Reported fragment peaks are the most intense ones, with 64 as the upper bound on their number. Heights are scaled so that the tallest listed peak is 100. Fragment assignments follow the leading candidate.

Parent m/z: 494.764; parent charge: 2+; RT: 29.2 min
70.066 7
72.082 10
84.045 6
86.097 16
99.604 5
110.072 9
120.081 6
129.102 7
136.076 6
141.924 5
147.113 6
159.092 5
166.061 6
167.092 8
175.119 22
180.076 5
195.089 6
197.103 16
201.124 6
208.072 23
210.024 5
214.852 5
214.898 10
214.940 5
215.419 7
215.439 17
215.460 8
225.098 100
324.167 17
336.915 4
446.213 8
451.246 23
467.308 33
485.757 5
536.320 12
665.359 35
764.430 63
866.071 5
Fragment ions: 175.119 (y1) | 536.320 (y4) | 665.359 (y5) | 764.430 (y6) | 451.246 (y7^2) | 225.098 (b2) | 324.167 (b3) | 197.103 (a2) | 485.757 (parent-H2O^2) | 72.082 (immonium V) | 84.045 (immonium E-H2O) | 86.097 (immonium L/I) | 110.072 (immonium H) | 120.081 (immonium F)
Sequences that fit:
1) SHVETFIR (0.98)
Modifications: none | Chemical formula: C44H69N13O13 | Theoretical neutral mass: 987.5138 Da | Intensity explained: 63% | Backbone bonds with an ion: 5 of 7 | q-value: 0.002 | Source protein: Actin-like protein ARP8 (ARP8, Q12386) | Taxon: Saccharomyces cerevisiae | Measured neutral mass: 987.513 Da | Order taken from the database: T5-I7

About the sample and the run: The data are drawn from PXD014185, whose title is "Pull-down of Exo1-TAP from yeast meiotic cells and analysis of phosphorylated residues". The biological material was derived from Saccharomyces cerevisiae. TAP pull-down on IgG magnetic beads with benzonase, SDS-PAGE, Exo1-TAP band excised, in-gel trypsin/LysC digestion; nanoLC C18 91 min gradient, Q Exactive HF-X, top20 HCD DDA. Experimental condition: strain: VBD2070; material: meiotic cells; genotype: ndt80 deletion, Exo1-TAP, inducible CDC5; treatment: CDC5 induction; time: 8 h 15 min in meiosis (1 h 15 min after CDC5 induction); medium: sporulation medium; extract: Exo1-TAP pull-down, excised gel band. The proteins were cleaved with trypsin. Instrument and fragmentation method: Q Exactive HF-X, HCD.